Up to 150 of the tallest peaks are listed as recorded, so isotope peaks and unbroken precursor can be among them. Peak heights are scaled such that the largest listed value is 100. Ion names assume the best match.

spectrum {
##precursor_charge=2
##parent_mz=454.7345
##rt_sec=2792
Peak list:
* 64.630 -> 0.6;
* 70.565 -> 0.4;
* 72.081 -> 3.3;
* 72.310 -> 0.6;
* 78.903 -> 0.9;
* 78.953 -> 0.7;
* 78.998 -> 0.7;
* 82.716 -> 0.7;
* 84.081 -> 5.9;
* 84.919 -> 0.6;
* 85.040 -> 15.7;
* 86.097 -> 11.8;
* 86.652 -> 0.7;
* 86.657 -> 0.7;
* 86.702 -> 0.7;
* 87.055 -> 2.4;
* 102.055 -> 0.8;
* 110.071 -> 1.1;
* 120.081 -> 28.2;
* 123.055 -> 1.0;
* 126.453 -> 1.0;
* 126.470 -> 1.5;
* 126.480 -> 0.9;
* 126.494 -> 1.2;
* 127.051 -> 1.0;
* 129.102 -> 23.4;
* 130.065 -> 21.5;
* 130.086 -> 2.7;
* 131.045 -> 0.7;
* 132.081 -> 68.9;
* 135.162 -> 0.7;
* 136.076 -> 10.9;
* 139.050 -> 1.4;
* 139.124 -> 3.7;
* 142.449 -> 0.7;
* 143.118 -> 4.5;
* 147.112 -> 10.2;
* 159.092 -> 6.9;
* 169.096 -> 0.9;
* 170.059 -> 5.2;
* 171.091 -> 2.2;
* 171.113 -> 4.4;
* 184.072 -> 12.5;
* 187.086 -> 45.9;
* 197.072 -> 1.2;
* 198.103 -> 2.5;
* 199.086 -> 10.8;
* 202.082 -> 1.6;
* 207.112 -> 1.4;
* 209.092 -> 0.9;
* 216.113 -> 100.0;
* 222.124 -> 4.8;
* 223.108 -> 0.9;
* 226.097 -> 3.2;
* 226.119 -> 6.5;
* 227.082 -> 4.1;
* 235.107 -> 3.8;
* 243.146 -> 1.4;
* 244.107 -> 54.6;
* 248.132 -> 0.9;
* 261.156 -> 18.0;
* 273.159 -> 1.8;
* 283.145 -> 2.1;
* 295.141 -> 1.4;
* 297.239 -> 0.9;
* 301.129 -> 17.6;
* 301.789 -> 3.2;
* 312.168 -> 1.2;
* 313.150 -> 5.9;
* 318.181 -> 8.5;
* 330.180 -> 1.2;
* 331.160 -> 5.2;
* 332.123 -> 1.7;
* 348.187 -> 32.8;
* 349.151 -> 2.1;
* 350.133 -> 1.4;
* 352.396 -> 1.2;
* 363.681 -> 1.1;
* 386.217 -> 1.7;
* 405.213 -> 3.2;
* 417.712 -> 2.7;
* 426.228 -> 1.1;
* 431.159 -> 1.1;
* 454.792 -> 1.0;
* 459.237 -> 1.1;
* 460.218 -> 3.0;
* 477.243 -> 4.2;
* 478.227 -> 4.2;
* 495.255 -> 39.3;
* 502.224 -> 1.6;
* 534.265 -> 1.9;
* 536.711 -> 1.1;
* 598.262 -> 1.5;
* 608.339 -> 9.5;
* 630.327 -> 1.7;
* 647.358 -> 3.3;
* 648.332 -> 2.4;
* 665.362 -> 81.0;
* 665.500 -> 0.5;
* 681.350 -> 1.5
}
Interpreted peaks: 84.08 Imm-K-NH3 | 86.10 Imm-L/I | 87.06 Imm-N | 120.08 Imm-F | 129.10 y1-H2O | 130.09 y1-NH3 | 143.12 int(GL-CO) | 147.11 y1 | 159.09 Imm-W | 171.11 int(GL) | 184.07 int(SN-H2O) | 202.08 int(SN) | 207.11 int(FS-CO) | 216.11 a2 | 226.10 b2-H2O | 235.11 int(FS) | 243.15 y2-H2O | 244.11 b2 | 248.13 y4²⁺ | 261.16 y2 | 301.13 b3 | 318.18 int(GLF) | 330.18 y3-H2O | 331.16 y3-NH3 | 348.19 y3 | 349.15 int(FSN) | 405.21 int(GLFS) | 417.71 y7-NH3²⁺ | 426.23 y7²⁺ | 477.24 y4-H2O | 478.23 y4-NH3 | 495.26 y4 | 608.34 y5 | 648.33 y6-NH3 | 665.36 y6
Rank 1: GWGLFSNK
Confidence in the match: near certain
PTMs: none; Calculated monoisotopic mass: 907.4552 Da; From protein: Vesicular-fusion protein SEC17 (SMACR_02395, A0A8S8ZJ07); Position in protein: 22-29; Organism: Sordaria macrospora; Observed mass: 907.454 Da

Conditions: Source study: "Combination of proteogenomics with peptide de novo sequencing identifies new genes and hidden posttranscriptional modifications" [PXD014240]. The sample was obtained from Sordaria macrospora. Recorded for this sample: strain: R19027 (wild type); genotype: wild type; genome: PRJNA391581; material: mycelium; time: 7 days; medium: BMM liquid medium; method: trypsin digestion, pH 8. The digest was prepared with trypsin.